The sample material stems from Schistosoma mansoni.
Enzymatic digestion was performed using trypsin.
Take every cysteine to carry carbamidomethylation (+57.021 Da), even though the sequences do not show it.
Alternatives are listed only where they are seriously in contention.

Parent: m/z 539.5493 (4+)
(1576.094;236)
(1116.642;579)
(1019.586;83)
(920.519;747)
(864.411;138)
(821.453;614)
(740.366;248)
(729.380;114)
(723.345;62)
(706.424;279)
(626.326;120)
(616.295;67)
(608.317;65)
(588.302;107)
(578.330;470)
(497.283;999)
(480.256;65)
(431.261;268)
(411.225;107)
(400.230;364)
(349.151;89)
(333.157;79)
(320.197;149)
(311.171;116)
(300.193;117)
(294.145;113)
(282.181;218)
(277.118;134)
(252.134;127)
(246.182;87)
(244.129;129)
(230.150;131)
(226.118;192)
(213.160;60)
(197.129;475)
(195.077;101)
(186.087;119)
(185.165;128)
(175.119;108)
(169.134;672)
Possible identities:
1) NPVITDKDGVPVVDKFGQVK [good]
Monoisotopic mass: 2154.1685 Da
Intensity explained: 40%
Bonds covered: 9 of 19
Neutral mass: 2154.168 Da
Order taken from the database: N1-V3, I4-V10, G17-Q18, V19-K20
Fragment ions:
mz,ion
195.077,b2-NH3
246.182,y2
294.145,b3-NH3
311.171,b3
333.157,int. FGQ
411.225,y7++
431.261,y4
578.330,y5
706.424,y6
821.453,y7
920.519,y8
1019.586,y9
1116.642,y10
Further peaks fit a co-eluting peptide: VSLVYGQMNEPPGAR/3 at m/z 539.94, with y1 175.119, b3 300.193, y4 400.230, y5 497.283, y6 626.326, y7 740.366